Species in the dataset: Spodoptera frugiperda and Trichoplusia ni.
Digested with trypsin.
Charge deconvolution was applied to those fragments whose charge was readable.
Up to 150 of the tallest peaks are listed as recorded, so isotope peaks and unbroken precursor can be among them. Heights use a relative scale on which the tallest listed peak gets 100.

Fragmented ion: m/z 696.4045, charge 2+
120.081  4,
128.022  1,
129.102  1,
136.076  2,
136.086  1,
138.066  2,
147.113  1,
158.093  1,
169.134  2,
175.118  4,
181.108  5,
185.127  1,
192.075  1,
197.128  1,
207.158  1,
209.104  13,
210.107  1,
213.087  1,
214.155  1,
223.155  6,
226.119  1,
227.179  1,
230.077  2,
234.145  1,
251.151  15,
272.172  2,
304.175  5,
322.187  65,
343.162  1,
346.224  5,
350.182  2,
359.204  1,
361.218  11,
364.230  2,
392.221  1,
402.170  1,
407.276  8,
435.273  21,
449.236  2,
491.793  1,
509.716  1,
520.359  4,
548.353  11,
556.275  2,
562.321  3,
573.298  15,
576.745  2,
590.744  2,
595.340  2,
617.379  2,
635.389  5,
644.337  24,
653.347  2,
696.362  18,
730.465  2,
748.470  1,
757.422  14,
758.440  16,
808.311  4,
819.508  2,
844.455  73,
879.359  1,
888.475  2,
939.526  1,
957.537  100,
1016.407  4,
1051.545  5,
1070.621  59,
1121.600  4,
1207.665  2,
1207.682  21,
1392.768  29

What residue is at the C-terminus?
Residue: arginine (R).

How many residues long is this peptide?
Residues: 13.

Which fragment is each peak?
[(158.093, "y1-NH3"), (175.118, "y1"), (181.108, "internal-AH-CO"), (185.127, "b2"), (209.104, "internal-AH"), (210.107, "internal-AH iso1"), (213.087, "internal-PD"), (223.155, "internal-HL-CO"), (251.151, "internal-HL"), (304.175, "b3-H2O"), (322.187, "b3"), (361.218, "y3"), (407.276, "a4"), (435.273, "b4"), (520.359, "a5"), (548.353, "b5"), (556.275, "y5-NH3"), (573.298, "y5"), (595.340, "y11-H2O++"), (617.379, "b6-H2O"), (635.389, "b6"), (644.337, "y6"), (730.465, "b7-H2O"), (748.470, "b7"), (757.422, "y7"), (819.508, "b8"), (844.455, "y8"), (939.526, "y9-H2O"), (957.537, "y9"), (1070.621, "y10"), (1207.682, "y11")]

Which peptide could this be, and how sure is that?
  LAHLLSLAPDVSR (confidence 0.99)

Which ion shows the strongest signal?
Ion: y9. m/z: 957.537. Corresponds to the last 9 residues (LSLAPDVSR), charge 1+.